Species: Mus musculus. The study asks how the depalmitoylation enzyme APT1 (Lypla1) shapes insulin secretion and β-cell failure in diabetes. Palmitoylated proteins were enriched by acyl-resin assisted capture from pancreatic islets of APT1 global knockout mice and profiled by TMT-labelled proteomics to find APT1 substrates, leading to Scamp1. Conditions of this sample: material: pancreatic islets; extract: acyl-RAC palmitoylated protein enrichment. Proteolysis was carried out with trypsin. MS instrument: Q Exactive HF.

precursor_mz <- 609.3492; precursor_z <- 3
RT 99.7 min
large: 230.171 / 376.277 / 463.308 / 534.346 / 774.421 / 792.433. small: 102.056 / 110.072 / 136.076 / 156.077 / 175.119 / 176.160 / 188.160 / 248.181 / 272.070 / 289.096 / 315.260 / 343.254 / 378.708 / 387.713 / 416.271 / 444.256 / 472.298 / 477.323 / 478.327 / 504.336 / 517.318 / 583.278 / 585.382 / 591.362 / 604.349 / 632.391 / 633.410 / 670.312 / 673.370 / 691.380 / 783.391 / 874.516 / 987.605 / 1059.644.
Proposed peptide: [+229.1629]-SVTSSTISSNVASK[+229.1629] - 99%
Mods: a TMT 6/10/11-plex tag on the N-terminus and a TMT 6/10/11-plex tag on K14 | Calculated monoisotopic mass: 1825.0199 Da | Intensity explained: 56% | From protein: Keratin, type II cytoskeletal 2 epidermal (KRT2, P35908) | Location: 502-515 | Specificity: one end was not made by the enzyme | Stretches of unproven order: S1-V2, I7-N10
Explained peaks: whole tag at 230.171, y1 at 376.277, b2 at 416.271, y2 at 463.308, b3 at 517.318, y3 at 534.346, b4 at 604.349, y4 at 633.410, b5-H2O at 673.370, b5 at 691.380, b6-H2O at 774.421, b6 at 792.433